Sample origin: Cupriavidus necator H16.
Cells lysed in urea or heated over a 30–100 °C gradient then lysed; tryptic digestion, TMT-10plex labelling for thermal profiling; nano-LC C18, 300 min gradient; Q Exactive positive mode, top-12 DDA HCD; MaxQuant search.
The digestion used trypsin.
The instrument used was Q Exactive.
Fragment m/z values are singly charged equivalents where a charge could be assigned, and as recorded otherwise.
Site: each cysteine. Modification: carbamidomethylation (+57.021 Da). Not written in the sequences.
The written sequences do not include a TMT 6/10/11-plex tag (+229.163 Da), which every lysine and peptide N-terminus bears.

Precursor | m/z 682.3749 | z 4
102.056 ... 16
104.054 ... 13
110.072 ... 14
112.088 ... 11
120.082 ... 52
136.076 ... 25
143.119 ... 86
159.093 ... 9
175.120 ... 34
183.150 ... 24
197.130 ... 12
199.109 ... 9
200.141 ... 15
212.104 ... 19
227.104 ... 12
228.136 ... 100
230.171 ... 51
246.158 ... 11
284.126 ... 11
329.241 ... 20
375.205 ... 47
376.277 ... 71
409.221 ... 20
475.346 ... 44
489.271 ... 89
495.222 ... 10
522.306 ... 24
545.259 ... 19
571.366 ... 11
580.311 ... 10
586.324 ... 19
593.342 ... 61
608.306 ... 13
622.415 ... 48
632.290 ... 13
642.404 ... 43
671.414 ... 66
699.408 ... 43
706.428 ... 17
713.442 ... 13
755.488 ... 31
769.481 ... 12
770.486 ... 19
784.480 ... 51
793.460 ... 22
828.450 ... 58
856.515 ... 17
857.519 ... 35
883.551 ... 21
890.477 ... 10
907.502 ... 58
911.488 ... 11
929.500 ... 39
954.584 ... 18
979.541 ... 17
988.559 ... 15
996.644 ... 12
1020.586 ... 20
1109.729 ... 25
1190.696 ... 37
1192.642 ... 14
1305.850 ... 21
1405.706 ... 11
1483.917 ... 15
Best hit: VCPIETPEGPNIGLINSLALYAR
ID confidence: near certain
Theoretical neutral mass: 2725.4676 Da | Share of listed intensity explained: 45% | Backbone bonds with an ion: 16 of 22 | From protein: DNA-directed RNA polymerase subunit beta (rpoB, Q0K606) | Location: 562-584 | Organism: Cupriavidus necator | Precursor neutral mass: 2725.470 Da | Order taken from the database: P7-I12, G13-L14
Interpreted peaks:
489.271 → b2
671.414 → a4
593.342 → y5
828.450 → b5
907.502 → y8
230.171 → intact tag
699.408 → b4
929.500 → b6
1190.696 → y11
175.120 → y1
136.076 → imm. Y
522.306 → y4
793.460 → y7
1020.586 → y9
409.221 → y3
329.241 → b1
586.324 → b3
706.428 → y6
102.056 → imm. E
608.306 → internal PEGPNI
1405.706 → b11-H2O
911.488 → b6-H2O
246.158 → y2
284.126 → internal PEG
112.088 → imm. R-NH3
495.222 → internal PEGPN
890.477 → y8-NH3